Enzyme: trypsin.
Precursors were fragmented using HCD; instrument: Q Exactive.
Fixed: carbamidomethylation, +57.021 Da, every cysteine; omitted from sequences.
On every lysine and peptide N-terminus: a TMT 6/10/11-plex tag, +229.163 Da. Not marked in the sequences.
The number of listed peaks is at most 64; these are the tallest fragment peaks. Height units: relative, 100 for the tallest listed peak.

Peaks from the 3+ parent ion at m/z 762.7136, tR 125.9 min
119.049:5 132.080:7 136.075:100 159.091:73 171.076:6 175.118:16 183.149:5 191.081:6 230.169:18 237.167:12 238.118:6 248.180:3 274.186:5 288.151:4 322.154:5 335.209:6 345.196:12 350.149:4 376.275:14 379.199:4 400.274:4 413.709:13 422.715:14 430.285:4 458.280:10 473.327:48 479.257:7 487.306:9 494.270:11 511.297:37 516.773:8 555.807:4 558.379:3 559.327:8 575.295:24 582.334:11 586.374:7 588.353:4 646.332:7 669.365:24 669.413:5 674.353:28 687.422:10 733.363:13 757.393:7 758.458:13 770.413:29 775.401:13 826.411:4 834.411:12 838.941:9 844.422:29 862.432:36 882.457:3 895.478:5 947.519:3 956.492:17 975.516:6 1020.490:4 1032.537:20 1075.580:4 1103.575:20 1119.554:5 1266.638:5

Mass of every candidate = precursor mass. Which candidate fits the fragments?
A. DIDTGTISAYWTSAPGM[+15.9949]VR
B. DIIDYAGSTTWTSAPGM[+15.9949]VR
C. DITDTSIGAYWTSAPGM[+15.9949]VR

Pick C, DITDTSIGAYWTSAPGM[+15.9949]VR.

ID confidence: very strong, 98%
Peak assignments: 136.075 (Y immonium), 159.091 (W immonium), 511.297 (y5-CH4SO+), 862.432 (b6+), 770.413 (y8-CH4SO+), 844.422 (b6-H2O+), 674.353 (b4+), 669.365 (y7-CH4SO+), 575.295 (y5+), 1032.537 (b8+), 1103.575 (b9+), 230.169 (tag ion), 956.492 (y9-CH4SO+), 175.118 (y1+), 775.401 (b5+), 733.363 (y7+), 834.411 (y8+), 345.196 (b1+), 582.334 (y6-CH4SO+), 458.280 (b2+), 559.327 (b3+), 646.332 (y6+), 757.393 (b5-H2O+), 975.516 (b7+), 274.186 (y2+), 322.154 (internal YW-CO), 1266.638 (b10+), 1119.554 (y10-CH4SO+), 1020.490 (y9+), 350.149 (internal YW), 288.151 (y5++), 1075.580 (a9+), 430.285 (a2+), 947.519 (a7+)